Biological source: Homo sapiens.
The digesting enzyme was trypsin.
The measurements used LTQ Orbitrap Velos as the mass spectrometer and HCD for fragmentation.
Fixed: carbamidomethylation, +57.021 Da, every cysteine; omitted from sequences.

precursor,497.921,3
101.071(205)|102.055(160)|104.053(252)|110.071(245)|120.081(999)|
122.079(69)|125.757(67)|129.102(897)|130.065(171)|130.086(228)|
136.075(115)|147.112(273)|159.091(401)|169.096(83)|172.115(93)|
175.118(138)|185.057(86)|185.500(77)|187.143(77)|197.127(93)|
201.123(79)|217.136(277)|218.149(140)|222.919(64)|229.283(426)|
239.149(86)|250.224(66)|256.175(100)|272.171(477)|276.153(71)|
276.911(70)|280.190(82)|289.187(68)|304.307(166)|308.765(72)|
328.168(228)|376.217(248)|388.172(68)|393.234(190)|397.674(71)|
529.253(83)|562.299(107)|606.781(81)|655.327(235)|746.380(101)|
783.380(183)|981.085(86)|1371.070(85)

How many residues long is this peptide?
The peptide is 12 residues long.

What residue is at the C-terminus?
Lysine, K.

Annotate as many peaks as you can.
- y1 +K, 147.112
- y2 +A, 218.149
- y3 +A, 289.187
- y4 +S, 376.217
- y5 +W, 562.299
- b2 +VR, 256.175
- b3 +H, 393.234
- b5 +FD, 655.327
- b5^2+, 328.168
- b6 +Q, 783.380
- y1-18, 129.102
- y1-17, 130.086
- y2-17, 201.123
- b2-17, 239.149
- b2-17^2+, 120.081
- immonium Q, 101.071
- immonium H, 110.071
- immonium W, 159.091

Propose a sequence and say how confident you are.
VRHFDQFWSAAK - 99%

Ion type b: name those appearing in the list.
b2, b3, b5 and b6.

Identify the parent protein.
YLP motif-containing protein 1 (YLPM1, P49750), residues 1938 to 1949.

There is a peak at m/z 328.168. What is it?
The peak at m/z 328.168 is the ion b5^2+, which here means the first 5 residues (VRHFD), charge 2+.